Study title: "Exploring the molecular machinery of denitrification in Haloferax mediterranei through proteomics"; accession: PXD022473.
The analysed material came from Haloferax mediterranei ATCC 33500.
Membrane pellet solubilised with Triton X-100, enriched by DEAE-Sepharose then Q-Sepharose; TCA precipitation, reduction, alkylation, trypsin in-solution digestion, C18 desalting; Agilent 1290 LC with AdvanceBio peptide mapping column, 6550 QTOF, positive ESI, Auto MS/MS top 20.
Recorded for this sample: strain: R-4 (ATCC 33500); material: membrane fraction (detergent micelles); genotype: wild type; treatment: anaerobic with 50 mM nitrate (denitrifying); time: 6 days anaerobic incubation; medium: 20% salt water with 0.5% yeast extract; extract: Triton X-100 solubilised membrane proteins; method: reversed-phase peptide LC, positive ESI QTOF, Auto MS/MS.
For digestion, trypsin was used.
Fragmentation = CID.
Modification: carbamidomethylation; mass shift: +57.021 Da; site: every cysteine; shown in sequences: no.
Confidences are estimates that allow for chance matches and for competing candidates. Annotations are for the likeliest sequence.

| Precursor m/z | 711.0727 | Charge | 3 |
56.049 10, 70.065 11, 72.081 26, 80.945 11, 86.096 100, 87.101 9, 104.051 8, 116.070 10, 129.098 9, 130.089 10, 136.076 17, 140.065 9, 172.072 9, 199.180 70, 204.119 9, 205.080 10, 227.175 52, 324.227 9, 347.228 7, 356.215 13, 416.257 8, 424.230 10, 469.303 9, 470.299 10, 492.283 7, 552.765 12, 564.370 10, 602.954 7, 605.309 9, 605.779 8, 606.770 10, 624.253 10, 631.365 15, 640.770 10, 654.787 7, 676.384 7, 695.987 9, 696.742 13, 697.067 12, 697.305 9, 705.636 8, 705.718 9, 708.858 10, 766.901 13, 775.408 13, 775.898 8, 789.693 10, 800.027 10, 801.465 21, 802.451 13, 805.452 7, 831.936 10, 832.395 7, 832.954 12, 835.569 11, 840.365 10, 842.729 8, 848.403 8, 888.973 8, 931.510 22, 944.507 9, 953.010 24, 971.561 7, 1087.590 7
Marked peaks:
- 347.228: y3 +LSK
- 631.365: y5 +FH
- 801.465: y7 +GL
- 971.561: y9 +AV
- 775.408: y13++
- 831.936: y14++ +L
- 953.010: y16++ +EL
- 227.175: b2 +IL
- 356.215: b3 +E
- 469.303: b4 +L
- 130.089: y1-NH3
- 766.901: y13-NH3++
- 944.507: y16-NH3++
- 564.370: b5-H2O
- 199.180: a2
- 72.081: imm V
- 86.096: imm L/I
- 136.076: imm Y
- 87.101: imm L/I 13C
Sequence: ILELLK(+43.01)EYDAVGLFHLSK
Match confidence: uncertain, 40%
Lower-ranked matches: something unlisted, uncertain, 60%
Neutral mass: 2130.196 Da